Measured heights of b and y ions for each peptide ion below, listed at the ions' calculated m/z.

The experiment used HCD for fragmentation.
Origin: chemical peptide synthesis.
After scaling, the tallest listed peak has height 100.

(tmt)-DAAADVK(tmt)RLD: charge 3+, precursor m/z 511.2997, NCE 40
-----
134.045 (3%) "y1"
247.129 (6%) "y2"
345.197 (20%) "b1"
380.748 (4%) "y4++"
403.230 (4%) "y3"
416.234 (19%) "b2"
430.282 (100%) "y5++"
487.271 (34%) "b3"
487.795 (4%) "y6++"
558.308 (17%) "b4"
558.832 (5%) "y8++"
565.335 (28%) "b7++"
594.351 (31%) "y9++"
673.335 (88%) "b5"
772.404 (5%) "b6"
974.583 (3%) "y6"
-----

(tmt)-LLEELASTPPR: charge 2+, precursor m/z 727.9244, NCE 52
-----
175.119 (64%) "y1"
272.172 (21%) "y2"
343.254 (100%) "b1"
369.224 (48%) "y3"
456.338 (44%) "b2"
470.272 (7%) "y4"
557.304 (5%) "y5"
585.381 (65%) "b3"
628.341 (5%) "y6"
714.424 (95%) "b4"
741.425 (6%) "y7"
827.508 (20%) "b5"
870.468 (1%) "y8"
898.545 (6%) "b6"
985.577 (2%) "b7"
-----

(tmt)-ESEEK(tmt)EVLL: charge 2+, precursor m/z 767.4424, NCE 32
-----
245.186 (2%) "y2"
359.213 (13%) "b1"
446.245 (3%) "b2"
531.298 (8%) "b5++"
575.287 (6%) "b3"
595.819 (55%) "b6++"
645.353 (100%) "b7++"
701.895 (94%) "b8++"
704.330 (8%) "b4"
830.555 (7%) "y5"
959.597 (4%) "y6"
1088.640 (2%) "y7"
1175.672 (7%) "y8"
1190.630 (2%) "b6"
-----

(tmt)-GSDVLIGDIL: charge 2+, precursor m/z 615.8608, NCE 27
-----
132.102 (2%) "y1"
245.186 (14%) "y2"
417.234 (2%) "y4"
489.251 (4%) "b3"
530.318 (5%) "y5"
588.319 (22%) "b4"
643.403 (1%) "y6"
701.403 (89%) "b5"
814.487 (27%) "b6"
871.509 (7%) "b7"
986.536 (100%) "b8"
1099.620 (2%) "b9"
-----

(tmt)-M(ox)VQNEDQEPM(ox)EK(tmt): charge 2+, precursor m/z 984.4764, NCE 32
-----
376.276 (55%) "y1"
377.206 (34%) "b1"
476.274 (23%) "b2"
505.318 (21%) "y2"
604.333 (17%) "b3"
652.354 (2%) "y3"
718.376 (10%) "b4"
749.406 (100%) "y4"
847.418 (15%) "b5"
878.449 (22%) "y5"
962.445 (45%) "b6"
1006.508 (40%) "y6"
1090.504 (12%) "b7"
1121.535 (16%) "y7"
1219.546 (56%) "b8"
1250.577 (7%) "y8"
1364.620 (14%) "y9"
1492.679 (8%) "y10"
1591.747 (8%) "y11"
1592.677 (8%) "b11"
-----

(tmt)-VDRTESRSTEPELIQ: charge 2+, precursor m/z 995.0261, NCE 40
-----
147.076 (64%) "y1"
260.160 (28%) "y2"
329.239 (31%) "b1"
444.266 (100%) "b2"
537.299 (13%) "b7++"
599.340 (13%) "y5"
600.367 (16%) "b3"
631.339 (8%) "b9++"
695.860 (46%) "b10++"
744.386 (11%) "b11++"
773.397 (27%) "y13++"
808.908 (82%) "b12++"
829.430 (5%) "y7"
830.457 (30%) "b5"
865.450 (19%) "b13++"
917.489 (10%) "b6"
921.992 (10%) "b14++"
1159.595 (20%) "y10"
1288.638 (6%) "y11"
1390.712 (5%) "b10"
-----

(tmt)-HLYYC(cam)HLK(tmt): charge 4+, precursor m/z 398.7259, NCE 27
-----
184.118 (23%) "b1++"
240.660 (7%) "b2++"
245.184 (5%) "y2++"
313.713 (27%) "y3++"
317.176 (1%) "y5+++"
322.192 (6%) "b3++"
367.229 (100%) "b1"
368.515 (14%) "b6+++"
371.530 (2%) "y6+++"
376.276 (98%) "y1"
393.728 (32%) "y4++"
403.724 (4%) "b4++"
406.209 (5%) "b7+++"
409.225 (5%) "y7+++"
475.260 (62%) "y5++"
480.313 (32%) "b2"
483.739 (7%) "b5++"
489.360 (55%) "y2"
552.268 (12%) "b6++"
556.792 (68%) "y6++"
613.334 (10%) "y7++"
626.419 (18%) "y3"
643.377 (7%) "b3"
786.449 (3%) "y4"
806.440 (6%) "b4"
966.471 (8%) "b5"
-----

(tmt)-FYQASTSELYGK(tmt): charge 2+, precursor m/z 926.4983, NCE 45
-----
376.276 (21%) "y1"
377.239 (100%) "b1"
433.297 (34%) "y2"
540.302 (49%) "b2"
596.361 (18%) "y3"
668.361 (48%) "b3"
709.445 (7%) "y4"
739.398 (17%) "b4"
826.430 (9%) "b5"
838.487 (2%) "y5"
925.519 (2%) "y6"
927.477 (4%) "b6"
1014.509 (4%) "b7"
1026.567 (1%) "y7"
1143.552 (4%) "b8"
-----

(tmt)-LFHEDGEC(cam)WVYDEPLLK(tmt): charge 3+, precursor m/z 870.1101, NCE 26
-----
350.252 (22%) "y4++"
376.276 (26%) "y1"
489.360 (19%) "y2"
529.261 (7%) "b7++"
602.444 (7%) "y3"
609.277 (63%) "b8++"
699.497 (100%) "y4"
702.316 (63%) "b9++"
751.850 (74%) "b10++"
756.424 (4%) "b4"
828.539 (19%) "y5"
833.382 (15%) "b11++"
871.451 (4%) "b5"
890.896 (41%) "b12++"
943.566 (37%) "y6"
955.417 (44%) "b13++"
1003.943 (4%) "b14++"
1057.515 (11%) "b7"
1060.485 (4%) "b15++"
1106.630 (52%) "y7"
1205.698 (11%) "y8"
1217.546 (7%) "b8"
1403.625 (4%) "b9"
1502.694 (7%) "b10"
-----

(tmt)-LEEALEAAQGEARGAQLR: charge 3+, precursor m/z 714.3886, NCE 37
-----
175.119 (95%) "y1"
288.203 (10%) "y2"
343.254 (34%) "b1"
350.714 (4%) "y6++"
386.233 (83%) "y7++"
416.262 (5%) "y3"
450.754 (4%) "y8++"
472.297 (32%) "b2"
479.265 (9%) "y9++"
487.299 (6%) "y4"
543.294 (6%) "y10++"
544.320 (39%) "y5"
578.813 (7%) "y11++"
601.339 (46%) "b3"
614.331 (72%) "y12++"
672.377 (100%) "b4"
678.853 (12%) "y13++"
735.395 (16%) "y14++"
770.913 (38%) "y15++"
785.461 (66%) "b5"
799.423 (11%) "b13++"
827.934 (3%) "b14++"
835.434 (29%) "y16++"
863.452 (7%) "b15++"
899.956 (44%) "y17++"
914.503 (53%) "b6"
927.481 (33%) "b16++"
957.522 (11%) "y9"
984.023 (29%) "b17++"
985.540 (33%) "b7"
1056.578 (16%) "b8"
1085.581 (2%) "y10"
1156.618 (2%) "y11"
1184.636 (3%) "b9"
1227.655 (2%) "y12"
1370.700 (3%) "b11"
-----